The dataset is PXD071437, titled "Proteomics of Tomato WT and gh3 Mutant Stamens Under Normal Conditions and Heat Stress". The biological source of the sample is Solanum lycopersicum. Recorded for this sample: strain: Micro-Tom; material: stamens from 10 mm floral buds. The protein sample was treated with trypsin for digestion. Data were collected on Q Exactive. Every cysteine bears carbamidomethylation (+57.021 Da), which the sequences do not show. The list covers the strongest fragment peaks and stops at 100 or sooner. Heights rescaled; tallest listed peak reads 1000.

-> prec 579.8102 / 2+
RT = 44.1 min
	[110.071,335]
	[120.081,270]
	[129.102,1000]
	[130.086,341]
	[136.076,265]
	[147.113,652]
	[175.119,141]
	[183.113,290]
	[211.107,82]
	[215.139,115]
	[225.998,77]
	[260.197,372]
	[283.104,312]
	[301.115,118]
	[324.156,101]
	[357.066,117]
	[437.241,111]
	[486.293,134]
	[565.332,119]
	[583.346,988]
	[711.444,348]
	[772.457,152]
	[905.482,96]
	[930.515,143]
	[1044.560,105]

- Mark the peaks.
  imm. F = 120.081, y1-H2O = 129.102, y1-NH3 = 130.086, y1 = 147.113, y2 = 260.197, b3-H2O = 283.104, b3 = 301.115, internal PPE = 324.156, internal PPEI = 437.241, y4 = 486.293, y5-H2O = 565.332, y5 = 583.346, y6 = 711.444

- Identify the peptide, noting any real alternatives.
    EGNFKPPEIK - very strong, 99%

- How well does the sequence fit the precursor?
  The expected m/z is 579.8113, making the error -1.9 ppm.